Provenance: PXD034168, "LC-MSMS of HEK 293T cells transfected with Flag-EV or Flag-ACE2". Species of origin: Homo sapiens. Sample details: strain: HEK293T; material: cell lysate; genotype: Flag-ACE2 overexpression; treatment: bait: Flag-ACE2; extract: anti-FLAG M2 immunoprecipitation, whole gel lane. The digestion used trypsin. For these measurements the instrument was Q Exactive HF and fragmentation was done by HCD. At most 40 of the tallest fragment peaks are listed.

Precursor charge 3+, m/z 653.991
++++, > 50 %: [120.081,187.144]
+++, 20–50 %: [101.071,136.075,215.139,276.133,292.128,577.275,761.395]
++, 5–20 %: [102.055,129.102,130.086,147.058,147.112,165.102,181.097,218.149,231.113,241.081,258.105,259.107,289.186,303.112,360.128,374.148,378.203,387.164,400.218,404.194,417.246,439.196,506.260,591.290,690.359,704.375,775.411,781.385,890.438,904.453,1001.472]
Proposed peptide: TLYQFQFQE(+14.02)ALC(+57.02)QAAK
Match confidence: 0.55
Other candidates: something else (0.45)
Marked peaks: [(147.11, "y(1)"), (218.15, "y(2)"), (289.19, "y(3)"), (417.25, "y(4)"), (577.28, "y(5)"), (690.36, "y(6)"), (761.40, "y(7)"), (904.45, "y(8)"), (215.14, "b(2)"), (378.20, "b(3)"), (506.26, "b(4)"), (781.39, "b(6)"), (129.10, "y(1)-H2O"), (130.09, "y(1)-NH3"), (400.22, "y(4)-NH3"), (187.14, "a(2)"), (276.13, "int(QF)"), (292.13, "int(YQ)"), (404.19, "int(QFQ)"), (439.20, "int(YQF)"), (101.07, "imm. Q"), (120.08, "imm. F"), (136.08, "imm. Y")]